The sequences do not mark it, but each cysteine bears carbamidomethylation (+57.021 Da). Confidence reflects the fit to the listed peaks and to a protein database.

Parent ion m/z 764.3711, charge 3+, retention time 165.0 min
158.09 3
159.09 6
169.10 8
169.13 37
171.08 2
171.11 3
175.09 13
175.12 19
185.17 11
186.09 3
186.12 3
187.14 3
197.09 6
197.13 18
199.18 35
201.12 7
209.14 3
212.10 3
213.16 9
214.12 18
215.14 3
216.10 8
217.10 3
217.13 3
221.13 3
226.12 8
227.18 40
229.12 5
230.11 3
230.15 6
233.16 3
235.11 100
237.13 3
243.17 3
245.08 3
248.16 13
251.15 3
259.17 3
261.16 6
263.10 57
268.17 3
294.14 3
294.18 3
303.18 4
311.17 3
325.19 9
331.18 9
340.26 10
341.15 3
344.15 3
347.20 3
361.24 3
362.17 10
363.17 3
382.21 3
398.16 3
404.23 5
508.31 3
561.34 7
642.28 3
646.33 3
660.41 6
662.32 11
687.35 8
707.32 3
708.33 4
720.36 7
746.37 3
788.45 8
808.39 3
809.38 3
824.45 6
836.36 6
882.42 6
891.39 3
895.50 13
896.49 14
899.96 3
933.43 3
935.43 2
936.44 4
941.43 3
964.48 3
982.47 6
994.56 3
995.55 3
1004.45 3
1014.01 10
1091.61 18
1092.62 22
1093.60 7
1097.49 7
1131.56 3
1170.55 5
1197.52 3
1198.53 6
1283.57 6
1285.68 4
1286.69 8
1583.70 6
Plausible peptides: no peptide assigned
Neutral mass: 2290.091 Da

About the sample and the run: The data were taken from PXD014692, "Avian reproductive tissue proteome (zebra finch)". Sample origin: Taeniopygia guttata. Protein cleavage by trypsin. The instrument in this experiment was Q Exactive; ions were fragmented by HCD.